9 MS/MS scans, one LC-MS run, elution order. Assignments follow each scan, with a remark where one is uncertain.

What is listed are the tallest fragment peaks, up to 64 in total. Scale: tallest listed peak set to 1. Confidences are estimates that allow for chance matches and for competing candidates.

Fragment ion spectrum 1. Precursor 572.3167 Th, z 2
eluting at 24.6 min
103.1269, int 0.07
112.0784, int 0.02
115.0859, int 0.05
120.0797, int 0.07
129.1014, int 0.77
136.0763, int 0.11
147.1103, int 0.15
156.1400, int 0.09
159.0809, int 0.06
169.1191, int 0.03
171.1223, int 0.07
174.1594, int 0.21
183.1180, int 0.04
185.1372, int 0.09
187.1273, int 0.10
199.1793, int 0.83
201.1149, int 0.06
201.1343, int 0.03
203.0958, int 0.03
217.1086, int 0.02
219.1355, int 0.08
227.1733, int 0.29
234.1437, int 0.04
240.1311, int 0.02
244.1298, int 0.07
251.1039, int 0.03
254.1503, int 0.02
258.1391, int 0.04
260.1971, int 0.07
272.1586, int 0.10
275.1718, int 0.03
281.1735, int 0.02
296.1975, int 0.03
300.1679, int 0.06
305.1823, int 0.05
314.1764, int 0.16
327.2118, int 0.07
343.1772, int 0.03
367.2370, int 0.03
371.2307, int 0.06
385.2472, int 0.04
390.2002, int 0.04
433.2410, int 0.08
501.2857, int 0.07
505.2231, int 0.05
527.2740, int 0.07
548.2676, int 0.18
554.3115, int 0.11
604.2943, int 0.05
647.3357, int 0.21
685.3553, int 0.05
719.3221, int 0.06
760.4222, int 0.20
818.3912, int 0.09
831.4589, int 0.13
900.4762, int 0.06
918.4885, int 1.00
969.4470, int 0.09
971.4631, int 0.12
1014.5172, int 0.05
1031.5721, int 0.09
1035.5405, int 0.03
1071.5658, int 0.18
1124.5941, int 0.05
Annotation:
129.1014  y1-H2O
147.1103  y1
199.1793  a2
227.1733  b2
275.1718  y2
390.2002  y3
505.2231  y4
604.2943  y5
719.3221  y6
818.3912  y7
What it could be:
  IIVVDVN(+0.98)DQK, high, 98%
Order not fixed by the main ion series: none

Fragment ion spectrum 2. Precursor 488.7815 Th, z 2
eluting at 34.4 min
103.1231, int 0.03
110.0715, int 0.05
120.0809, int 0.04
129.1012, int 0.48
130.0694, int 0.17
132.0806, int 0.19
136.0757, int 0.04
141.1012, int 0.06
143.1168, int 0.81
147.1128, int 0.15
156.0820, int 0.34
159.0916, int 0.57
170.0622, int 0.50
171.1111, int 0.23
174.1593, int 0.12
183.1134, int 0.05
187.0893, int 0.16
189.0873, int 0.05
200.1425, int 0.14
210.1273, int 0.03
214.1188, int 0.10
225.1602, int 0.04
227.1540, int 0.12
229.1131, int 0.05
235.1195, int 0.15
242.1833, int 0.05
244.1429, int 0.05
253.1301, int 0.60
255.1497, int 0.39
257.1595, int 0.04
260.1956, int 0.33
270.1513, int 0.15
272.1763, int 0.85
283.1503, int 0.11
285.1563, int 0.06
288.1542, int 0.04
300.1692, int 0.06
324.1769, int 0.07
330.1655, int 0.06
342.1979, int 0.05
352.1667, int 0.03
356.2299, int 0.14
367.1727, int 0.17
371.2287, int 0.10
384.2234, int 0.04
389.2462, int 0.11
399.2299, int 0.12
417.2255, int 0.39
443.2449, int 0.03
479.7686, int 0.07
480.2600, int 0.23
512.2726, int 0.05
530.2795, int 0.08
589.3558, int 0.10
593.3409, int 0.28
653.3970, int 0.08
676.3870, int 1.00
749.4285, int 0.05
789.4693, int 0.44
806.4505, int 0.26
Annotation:
110.0715  immonium H
143.1168  a2
171.1111  b2
200.1425  a3
210.1273  b3-H2O
214.1188  int(GGV)
235.1195  y2-H2O
253.1301  y2
257.1595  a4
285.1563  b4
356.2299  a5
367.1727  y3
384.2234  b5
480.2600  y4
593.3409  y5
749.4285  y7
806.4505  y8
What it could be:
  GLGGVLINPH, high, 99%
Peptide ends: one end was not made by the enzyme; Order not fixed by the main ion series: G1-L2, P9-H10

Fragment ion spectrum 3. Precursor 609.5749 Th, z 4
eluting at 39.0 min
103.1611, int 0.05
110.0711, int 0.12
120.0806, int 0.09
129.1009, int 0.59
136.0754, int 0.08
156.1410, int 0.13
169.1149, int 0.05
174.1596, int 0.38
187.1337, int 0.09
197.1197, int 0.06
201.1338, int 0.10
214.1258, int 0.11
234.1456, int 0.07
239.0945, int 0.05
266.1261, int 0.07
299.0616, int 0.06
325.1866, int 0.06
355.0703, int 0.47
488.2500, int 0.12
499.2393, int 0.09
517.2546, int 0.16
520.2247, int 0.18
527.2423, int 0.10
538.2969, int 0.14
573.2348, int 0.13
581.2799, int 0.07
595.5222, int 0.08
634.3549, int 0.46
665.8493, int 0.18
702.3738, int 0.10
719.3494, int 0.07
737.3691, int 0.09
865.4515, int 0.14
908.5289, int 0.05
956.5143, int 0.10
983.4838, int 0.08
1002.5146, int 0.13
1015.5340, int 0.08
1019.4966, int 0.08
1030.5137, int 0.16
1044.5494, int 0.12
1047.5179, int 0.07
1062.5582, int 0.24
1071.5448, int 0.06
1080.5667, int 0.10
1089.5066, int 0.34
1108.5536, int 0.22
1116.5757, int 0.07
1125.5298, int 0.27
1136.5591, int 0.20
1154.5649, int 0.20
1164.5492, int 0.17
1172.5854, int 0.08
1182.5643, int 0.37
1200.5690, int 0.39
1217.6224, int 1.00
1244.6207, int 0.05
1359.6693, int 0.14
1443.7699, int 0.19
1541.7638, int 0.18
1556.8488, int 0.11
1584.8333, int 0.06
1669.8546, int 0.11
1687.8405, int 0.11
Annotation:
110.0711  immonium H
129.1009  y1-H2O
136.0754  immonium Y
266.1261  b2
634.3549  y5
719.3494  b6-H2O
737.3691  b6
1244.6207  b11
1359.6693  b12
1541.7638  b14-H2O
1584.8333  y14
1669.8546  b15-H2O
1687.8405  b15
What it could be:
  HQLQETLGTVHDISQLPVQYK picked at isotope +1, very low, 30%
  none of these, medium, 70%

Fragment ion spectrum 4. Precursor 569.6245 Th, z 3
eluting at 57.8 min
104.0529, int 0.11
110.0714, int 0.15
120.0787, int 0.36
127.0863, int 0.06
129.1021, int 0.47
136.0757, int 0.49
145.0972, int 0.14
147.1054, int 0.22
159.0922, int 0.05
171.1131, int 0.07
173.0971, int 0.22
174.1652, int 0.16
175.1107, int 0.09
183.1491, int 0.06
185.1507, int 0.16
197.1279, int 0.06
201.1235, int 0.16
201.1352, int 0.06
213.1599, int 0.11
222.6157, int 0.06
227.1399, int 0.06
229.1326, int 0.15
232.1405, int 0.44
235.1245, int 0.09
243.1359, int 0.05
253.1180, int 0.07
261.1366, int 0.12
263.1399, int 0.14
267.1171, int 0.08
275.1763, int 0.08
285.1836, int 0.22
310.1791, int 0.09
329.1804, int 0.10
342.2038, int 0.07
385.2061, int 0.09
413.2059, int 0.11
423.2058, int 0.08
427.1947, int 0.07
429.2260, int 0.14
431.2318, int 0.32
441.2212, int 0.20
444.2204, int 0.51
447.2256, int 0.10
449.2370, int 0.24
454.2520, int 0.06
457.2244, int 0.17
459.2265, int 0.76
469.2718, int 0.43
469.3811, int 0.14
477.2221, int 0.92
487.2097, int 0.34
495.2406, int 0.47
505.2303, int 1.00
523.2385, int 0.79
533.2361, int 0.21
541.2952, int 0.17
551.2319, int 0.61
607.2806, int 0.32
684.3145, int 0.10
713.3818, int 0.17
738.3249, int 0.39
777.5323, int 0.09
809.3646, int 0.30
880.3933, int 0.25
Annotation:
104.0529  immonium M
136.0757  immonium Y
145.0972  a2
222.6157  y4++
232.1405  y2
329.1804  b4
385.2061  int(IVGD)
427.1947  y4-NH3
444.2204  y4
607.2806  y5
713.3818  b8
738.3249  y6
809.3646  y7
880.3933  y8
What it could be:
  TAVGIVGDIAAMYPDGR picked at isotope +1, high, 99%
Order not fixed by the main ion series: T1-G4, I5-D8, P14-D15, G16-R17

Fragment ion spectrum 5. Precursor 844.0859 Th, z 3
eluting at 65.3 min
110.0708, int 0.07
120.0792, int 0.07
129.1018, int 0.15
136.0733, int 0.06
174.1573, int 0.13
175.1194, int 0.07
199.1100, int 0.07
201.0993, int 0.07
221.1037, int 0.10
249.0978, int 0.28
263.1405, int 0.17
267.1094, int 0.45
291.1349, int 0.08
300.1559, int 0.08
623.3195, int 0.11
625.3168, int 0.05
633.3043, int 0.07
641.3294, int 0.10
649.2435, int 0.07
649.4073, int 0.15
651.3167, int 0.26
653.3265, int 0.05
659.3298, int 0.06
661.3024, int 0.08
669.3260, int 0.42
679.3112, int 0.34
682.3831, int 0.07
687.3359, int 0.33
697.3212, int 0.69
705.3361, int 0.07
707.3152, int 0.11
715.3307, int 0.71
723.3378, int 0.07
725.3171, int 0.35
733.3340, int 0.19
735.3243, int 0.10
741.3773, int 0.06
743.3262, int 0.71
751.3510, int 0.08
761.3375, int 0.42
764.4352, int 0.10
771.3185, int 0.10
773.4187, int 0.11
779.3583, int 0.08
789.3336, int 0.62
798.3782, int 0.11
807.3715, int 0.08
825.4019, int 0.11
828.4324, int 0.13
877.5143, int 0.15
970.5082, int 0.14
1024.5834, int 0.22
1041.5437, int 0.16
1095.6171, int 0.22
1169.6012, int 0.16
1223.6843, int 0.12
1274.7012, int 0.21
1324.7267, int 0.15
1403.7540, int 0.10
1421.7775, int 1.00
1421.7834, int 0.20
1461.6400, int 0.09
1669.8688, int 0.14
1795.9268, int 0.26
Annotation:
110.0708  immonium H
136.0733  immonium Y
175.1194  y1
263.1405  a2
291.1349  b2
735.3243  b6
741.3773  y15-NH3++
828.4324  y8
970.5082  y10
1041.5437  y11
1169.6012  y12
1795.9268  y18
What it could be:
  (+26.02)-TYSELDPSLSEIQAAASSAVTAHR, very low, 30%
  none of these, medium, 70%

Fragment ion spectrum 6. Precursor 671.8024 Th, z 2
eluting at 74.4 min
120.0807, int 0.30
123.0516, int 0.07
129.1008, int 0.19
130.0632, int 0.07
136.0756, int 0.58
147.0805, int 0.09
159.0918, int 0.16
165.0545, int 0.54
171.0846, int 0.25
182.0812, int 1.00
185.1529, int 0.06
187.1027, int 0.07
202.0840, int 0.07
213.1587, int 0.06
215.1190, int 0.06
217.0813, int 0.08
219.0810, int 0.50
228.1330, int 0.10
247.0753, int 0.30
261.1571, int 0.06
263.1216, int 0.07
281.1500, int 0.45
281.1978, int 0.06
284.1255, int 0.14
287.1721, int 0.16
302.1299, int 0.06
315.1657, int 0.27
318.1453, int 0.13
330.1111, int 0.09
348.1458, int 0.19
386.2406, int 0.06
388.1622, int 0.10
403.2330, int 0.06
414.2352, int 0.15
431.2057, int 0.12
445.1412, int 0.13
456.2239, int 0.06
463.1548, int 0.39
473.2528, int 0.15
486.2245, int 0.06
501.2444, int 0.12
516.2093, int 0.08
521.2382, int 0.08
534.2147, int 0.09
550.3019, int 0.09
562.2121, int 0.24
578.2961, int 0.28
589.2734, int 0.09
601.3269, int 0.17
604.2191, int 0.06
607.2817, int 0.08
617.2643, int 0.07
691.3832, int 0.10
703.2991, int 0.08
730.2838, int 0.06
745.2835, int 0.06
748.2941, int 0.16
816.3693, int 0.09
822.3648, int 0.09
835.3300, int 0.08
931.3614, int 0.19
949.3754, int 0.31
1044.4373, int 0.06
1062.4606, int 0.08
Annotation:
136.0756  immonium Y
159.0918  immonium W
182.0812  y1
202.0840  int(SGG)
213.1587  int(IV)
217.0813  int(TD)
219.0810  a2
228.1330  int(GGI)
247.0753  b2
281.1500  y2
315.1657  int(SGGI)
330.1111  b3-H2O
388.1622  int(WSGG)
445.1412  b4-H2O
463.1548  b4
562.2121  b5
730.2838  b6-H2O
748.2941  b6
835.3300  b7
931.3614  b9-H2O
949.3754  b9
1044.4373  b10-H2O
1062.4606  b10
What it could be:
  DMTDVWSGGIVY, high, 99%
Peptide ends: one end was not made by the enzyme; Order not fixed by the main ion series: D1-M2, T3-D4

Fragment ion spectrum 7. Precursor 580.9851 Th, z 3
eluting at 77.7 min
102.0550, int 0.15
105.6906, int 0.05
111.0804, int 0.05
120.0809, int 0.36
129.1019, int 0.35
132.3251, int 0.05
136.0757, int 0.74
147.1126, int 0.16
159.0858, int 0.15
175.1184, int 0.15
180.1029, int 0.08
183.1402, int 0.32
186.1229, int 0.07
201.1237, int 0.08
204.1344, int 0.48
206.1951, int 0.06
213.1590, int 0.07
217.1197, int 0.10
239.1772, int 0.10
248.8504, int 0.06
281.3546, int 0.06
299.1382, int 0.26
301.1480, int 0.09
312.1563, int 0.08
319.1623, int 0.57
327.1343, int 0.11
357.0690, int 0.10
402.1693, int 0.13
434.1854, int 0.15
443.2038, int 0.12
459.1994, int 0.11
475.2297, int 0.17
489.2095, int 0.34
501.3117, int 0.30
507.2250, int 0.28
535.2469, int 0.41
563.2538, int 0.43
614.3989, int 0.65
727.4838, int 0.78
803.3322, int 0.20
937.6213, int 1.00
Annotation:
136.0757  immonium Y
175.1184  y1
213.1590  int(VL)
299.1382  a2
327.1343  b2
501.3117  y4
614.3989  y5
727.4838  y6
803.3322  b6
937.6213  y8
What it could be:
  YYDTLM(+15.99)PLLINVLR picked at isotope +1, fairly high, 90%
Order not fixed by the main ion series: D3-M6, P7-L8, N11-L13

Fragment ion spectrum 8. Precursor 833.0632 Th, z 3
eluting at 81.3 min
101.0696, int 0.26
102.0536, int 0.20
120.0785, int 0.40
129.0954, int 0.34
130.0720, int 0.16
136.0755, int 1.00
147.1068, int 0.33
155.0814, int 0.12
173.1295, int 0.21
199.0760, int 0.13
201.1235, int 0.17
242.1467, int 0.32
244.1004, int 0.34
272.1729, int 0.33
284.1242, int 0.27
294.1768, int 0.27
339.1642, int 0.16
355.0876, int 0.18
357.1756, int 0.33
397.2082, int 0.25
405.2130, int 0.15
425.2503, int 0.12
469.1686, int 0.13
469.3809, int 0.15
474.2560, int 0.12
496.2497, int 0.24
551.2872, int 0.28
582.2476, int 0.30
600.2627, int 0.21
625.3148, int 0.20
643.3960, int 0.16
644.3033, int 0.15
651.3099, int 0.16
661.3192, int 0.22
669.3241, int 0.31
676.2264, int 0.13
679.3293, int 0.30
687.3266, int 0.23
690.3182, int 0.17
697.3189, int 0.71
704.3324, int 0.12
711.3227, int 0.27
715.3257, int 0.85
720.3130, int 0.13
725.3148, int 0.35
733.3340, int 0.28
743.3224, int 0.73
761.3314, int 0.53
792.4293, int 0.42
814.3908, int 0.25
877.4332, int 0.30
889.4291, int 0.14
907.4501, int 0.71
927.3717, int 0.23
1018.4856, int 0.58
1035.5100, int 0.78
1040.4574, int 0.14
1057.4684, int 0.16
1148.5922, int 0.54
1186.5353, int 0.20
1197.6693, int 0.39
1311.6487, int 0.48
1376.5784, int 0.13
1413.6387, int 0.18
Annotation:
101.0696  immonium Q
102.0536  a1
120.0785  immonium F
136.0755  immonium Y
173.1295  int(SL-CO)
201.1235  int(SL)
294.1768  y2
339.1642  int(ENI-H2O)
357.1756  int(ENI)
405.2130  y3-H2O
469.1686  b4-H2O
551.2872  y4
582.2476  b5-H2O
600.2627  b5
661.3192  y5-H2O
679.3293  y5
792.4293  y6
889.4291  y7-H2O
907.4501  y7
927.3717  b8-H2O
1018.4856  y8-NH3
1035.5100  y8
1040.4574  b9-H2O
1148.5922  y9
1186.5353  b10
1311.6487  y10
What it could be:
  ENENIEESLQYLQDLQQEFK, fairly high, 90%
Peptide ends: one end was not made by the enzyme; Order not fixed by the main ion series: E1-I5, E6-Q10, Q17-E18, F19-K20

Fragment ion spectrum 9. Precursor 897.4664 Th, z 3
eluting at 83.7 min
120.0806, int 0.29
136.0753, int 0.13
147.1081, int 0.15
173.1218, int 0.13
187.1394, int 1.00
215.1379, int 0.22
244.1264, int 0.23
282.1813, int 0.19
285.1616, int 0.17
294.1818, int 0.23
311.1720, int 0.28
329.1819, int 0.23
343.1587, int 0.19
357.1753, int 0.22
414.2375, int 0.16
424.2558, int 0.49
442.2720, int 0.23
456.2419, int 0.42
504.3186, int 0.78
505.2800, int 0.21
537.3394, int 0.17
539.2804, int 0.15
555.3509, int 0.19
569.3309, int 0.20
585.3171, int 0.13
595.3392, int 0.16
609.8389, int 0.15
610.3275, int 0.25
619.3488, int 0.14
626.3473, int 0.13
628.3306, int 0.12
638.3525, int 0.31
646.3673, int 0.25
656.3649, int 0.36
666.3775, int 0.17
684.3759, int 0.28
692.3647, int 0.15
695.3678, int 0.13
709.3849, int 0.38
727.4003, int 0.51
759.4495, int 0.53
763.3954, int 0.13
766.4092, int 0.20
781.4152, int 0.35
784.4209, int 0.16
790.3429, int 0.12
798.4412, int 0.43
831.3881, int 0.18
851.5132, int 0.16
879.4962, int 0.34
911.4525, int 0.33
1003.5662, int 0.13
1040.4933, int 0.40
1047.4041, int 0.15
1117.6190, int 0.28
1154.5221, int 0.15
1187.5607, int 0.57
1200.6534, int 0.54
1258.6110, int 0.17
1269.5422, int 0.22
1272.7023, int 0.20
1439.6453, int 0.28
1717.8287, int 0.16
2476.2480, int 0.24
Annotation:
120.0806  immonium F
136.0753  immonium Y
215.1379  b2
282.1813  int(LPA)
294.1818  y2
504.3186  y4
619.3488  y5
646.3673  int(PALLNH)
666.3775  b12++
911.4525  y7
1040.4933  y8
1187.5607  y9
1258.6110  y10
1717.8287  y14
2476.2480  y21
What it could be:
  TLPALLNHLPFNTAFEEYDPIFK, fairly high, 90%
Peptide ends: one end was not made by the enzyme; Order not fixed by the main ion series: T1-L2, P3-L9, P10-N12, E17-Y18, P20-I21, F22-K23

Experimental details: The peptides result from digestion with trypsin.